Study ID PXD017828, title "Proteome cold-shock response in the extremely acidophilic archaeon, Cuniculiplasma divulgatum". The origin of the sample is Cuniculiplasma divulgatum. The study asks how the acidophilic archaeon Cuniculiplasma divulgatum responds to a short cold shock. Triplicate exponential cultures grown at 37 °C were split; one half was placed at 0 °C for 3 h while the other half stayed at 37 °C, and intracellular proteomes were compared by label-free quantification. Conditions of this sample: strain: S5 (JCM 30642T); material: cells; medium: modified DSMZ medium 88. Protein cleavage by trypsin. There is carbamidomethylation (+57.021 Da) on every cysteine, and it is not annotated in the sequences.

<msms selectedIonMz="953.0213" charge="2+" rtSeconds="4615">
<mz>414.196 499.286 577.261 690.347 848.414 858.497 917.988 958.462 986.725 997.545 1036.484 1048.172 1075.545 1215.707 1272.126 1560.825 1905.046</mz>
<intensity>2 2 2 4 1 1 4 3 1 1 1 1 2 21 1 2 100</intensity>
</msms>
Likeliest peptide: FGSADVIPFIPVSEVSLK
Conf.: tentative, 60%
Not ruled out: anything else [tentative, 40%]
Peak identities: 577.261 is b6+, 690.347 is b7+, 858.497 is y8+, 1215.707 is y11+, 1905.046 is p+